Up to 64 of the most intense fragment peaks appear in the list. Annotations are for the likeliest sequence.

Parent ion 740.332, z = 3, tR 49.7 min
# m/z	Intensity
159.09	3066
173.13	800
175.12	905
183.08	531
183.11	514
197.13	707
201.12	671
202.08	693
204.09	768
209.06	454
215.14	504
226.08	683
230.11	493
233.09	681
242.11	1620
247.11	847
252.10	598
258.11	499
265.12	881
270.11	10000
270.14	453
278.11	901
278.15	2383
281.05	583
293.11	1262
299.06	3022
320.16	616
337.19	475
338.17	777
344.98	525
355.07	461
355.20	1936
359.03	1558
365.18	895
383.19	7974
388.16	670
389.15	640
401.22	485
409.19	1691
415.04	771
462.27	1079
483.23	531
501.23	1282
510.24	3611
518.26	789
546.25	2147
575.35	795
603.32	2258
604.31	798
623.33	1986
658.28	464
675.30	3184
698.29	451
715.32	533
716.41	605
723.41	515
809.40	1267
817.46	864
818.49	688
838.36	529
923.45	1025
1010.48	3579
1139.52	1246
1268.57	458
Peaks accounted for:
278.15,y2 +MK
409.19,y3 +M
510.24,y4 +T
623.33,y5 +L
809.40,y6 +W
923.45,y7 +N
1010.48,y8 +S
1139.52,y9 +E
270.11,b2 +[Delta:H(2)C(2)]-EN
383.19,b3 +I
546.25,b4 +Y
675.30,b5 +E
838.36,b6 +Y
247.11,y4-NH3^2
252.10,b2-H2O
365.18,b3-H2O
242.11,a2
355.20,a3
518.26,a4
197.13,int. LT-H2O
202.08,int. SN
215.14,int. LT
230.11,int. QE-CO
233.09,int. TM
258.11,int. QE
265.12,int. YE-CO
278.11,int. YN
293.11,int. YE
388.16,int. SNW
401.22,int. WLT
159.09,imm. W
Best match: [Delta:H(2)C(2)]-ENIYEYNQESNWLTMMK [90%]
Modified residues: an acetaldehyde adduct on the N-terminus
Bonds covered: 13 of 16
Residues the ladder does not order: E1-N2, N7-Q8, M16-K17

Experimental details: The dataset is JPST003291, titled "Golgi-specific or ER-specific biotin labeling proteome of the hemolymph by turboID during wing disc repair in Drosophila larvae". Organism(s): Drosophila melanogaster. The study asks which fat body-derived humoral proteins, secreted through the Golgi, support wing imaginal disc repair in Drosophila larvae. Golgi-targeted (Mgat2-V5-TurboID), ER-targeted (BirA*G3-ER) or cytosolic (V5-TurboID) biotin ligases were expressed in the fat body. Biotinylated hemolymph proteins were profiled at 0 h and 6 h after genetic wing disc ablation, or without ablation, in three biological replicates. Conditions of this sample: material: larval hemolymph; genotype: fat body Mgat2-V5-TurboID (Golgi-targeted); treatment: wing disc ablation. For digestion, trypsin was used. Setup: Q Exactive, HCD.